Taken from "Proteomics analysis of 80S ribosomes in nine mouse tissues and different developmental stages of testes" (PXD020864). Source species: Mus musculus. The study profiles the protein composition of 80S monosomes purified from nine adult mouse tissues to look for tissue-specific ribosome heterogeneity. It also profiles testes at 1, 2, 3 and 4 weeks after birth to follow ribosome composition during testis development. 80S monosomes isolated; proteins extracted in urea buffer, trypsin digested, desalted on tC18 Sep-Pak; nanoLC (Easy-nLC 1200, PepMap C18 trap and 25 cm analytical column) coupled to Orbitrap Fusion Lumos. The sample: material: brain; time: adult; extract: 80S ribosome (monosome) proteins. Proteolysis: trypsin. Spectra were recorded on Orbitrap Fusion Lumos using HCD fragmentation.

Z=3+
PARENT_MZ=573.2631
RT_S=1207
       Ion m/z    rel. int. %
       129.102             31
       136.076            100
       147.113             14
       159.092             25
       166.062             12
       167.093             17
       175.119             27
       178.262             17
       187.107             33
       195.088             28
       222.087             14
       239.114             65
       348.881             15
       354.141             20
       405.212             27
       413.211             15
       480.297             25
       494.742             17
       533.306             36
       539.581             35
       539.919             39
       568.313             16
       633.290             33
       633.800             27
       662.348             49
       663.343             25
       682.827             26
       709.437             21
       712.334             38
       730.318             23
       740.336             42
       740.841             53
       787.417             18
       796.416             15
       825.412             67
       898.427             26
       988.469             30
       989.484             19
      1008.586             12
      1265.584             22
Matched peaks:
Y immonium 136.076
y1 175.119
b2 239.114
b3 354.141
y3 405.212
y6++ 413.211
y7++ 494.742
y4 533.306
y13+++ 539.581
y13+++ iso1 539.919
y10++ 633.290
y5 662.348
y11++ 682.827
b7 730.318
y12++ 740.336
y12++ iso1 740.841
y6 825.412
y7 988.469
y10 1265.584
Candidate: THDVGGYYYEKTER, high
PTMs: none
Calculated monoisotopic mass: 1716.7744 Da
Share of listed intensity explained: 62%
Bonds covered: 10 of 13